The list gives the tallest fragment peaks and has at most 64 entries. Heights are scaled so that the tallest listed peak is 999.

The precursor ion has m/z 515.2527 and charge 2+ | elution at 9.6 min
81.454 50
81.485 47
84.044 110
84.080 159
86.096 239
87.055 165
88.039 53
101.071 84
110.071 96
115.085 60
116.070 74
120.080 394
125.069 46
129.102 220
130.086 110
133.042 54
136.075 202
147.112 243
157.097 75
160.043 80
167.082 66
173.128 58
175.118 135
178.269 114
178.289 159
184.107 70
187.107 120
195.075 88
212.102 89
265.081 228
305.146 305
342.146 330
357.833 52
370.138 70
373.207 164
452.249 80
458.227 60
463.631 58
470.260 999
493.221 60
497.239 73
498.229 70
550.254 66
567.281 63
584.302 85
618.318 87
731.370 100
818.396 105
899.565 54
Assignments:
ion	m/z
y1 +K	147.112
y3 +PE	373.207
y4 +P	470.260
y5 +N	584.302
y6 +F	731.370
y7 +S	818.396
y8++ +P	458.227
b2 +NP	212.102
y1-H2O	129.102
y1-NH3	130.086
y4-H2O	452.249
y5-NH3	567.281
b2-NH3	195.075
a1	87.055
a2	184.107
Imm-E-H2O	84.044
Imm-K-NH3	84.080
Imm-F	120.080
Putative peptide: NPSFNPPEK
Assignment confidence: confident
Chemical formula: C46H68N12O15 | Monoisotopic mass: 1028.4927 Da | Error: -1.8 ppm | Cleavages seen: 7 of 8 | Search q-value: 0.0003 | Protein match: Follistatin-related protein 1 (FSTL1, Q12841) | Position in protein: 223-231 | Protein's organism: Homo sapiens | Measured neutral mass: 1028.491 Da | Peptide ends: one end was not made by the enzyme | Residues whose order the peaks leave open: P7-E8

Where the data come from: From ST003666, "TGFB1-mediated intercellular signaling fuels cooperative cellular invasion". Species sampled: Homo sapiens. The study asks how leader and follower cell subpopulations, isolated from a collectively invading cancer cell population by image-guided selection (SaGA), communicate during cooperative invasion. Conditioned media from the two subpopulations were compared by label-free proteomics to define differences in their secreted proteins. The sample: material: conditioned medium; strain: follower subpopulation. Digested with trypsin. Note that the data were acquired on Thermo Orbitrap Fusion Lumos Tribrid with HCD fragmentation.